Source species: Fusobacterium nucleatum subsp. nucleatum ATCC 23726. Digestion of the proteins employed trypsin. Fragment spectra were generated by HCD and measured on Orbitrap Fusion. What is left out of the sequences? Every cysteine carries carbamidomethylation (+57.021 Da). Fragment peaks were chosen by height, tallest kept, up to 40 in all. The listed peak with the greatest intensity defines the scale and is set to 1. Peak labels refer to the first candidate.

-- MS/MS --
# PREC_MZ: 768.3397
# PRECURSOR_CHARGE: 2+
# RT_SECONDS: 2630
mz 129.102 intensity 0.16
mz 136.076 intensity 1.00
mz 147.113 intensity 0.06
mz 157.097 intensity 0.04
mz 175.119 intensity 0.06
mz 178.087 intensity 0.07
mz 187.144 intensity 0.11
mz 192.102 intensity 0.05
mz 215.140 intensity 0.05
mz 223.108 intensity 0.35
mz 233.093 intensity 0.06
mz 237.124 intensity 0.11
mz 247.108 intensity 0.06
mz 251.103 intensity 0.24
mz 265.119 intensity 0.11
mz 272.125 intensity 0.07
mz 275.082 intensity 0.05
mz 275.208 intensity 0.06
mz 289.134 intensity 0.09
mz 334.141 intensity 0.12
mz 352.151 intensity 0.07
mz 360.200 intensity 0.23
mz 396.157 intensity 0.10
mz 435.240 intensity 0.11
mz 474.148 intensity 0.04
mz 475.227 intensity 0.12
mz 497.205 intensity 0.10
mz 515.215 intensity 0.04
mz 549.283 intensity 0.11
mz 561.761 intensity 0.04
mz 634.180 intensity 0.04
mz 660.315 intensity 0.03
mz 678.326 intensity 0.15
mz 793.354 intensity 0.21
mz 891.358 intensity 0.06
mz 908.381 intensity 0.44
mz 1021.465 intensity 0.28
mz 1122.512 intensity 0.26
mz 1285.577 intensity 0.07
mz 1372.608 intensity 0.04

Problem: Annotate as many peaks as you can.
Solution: imm Y 136.076, y7 908.381, a2 223.108, y8 1021.465, y9 1122.512, b2 251.103, y6 793.354, y1-H2O 129.102, y5 678.326, internal SYT-H2O 334.141, internal YT-CO 237.124, internal YT 265.119, y3 435.240, internal TI-CO 187.144, y4 549.283, b3-H2O 396.157, b4-H2O 497.205, internal CK 289.134, y10 1285.577, internal SYT 352.151, internal YT-H2O 247.108, y7-NH3 891.358, b2-H2O 233.093, y1 147.113, y2 275.208, internal NC 275.082, internal TI 215.140, internal DDEN 474.148, y11 1372.608, y9^2 561.761, b4 515.215, y5-H2O 660.315

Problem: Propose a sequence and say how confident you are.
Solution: YSYTIDDENCKK
ID confidence: 99%

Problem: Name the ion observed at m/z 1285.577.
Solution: The peak at m/z 1285.577 is assigned to y10, which represents the last 10 residues (YTIDDENCKK), charge 1+.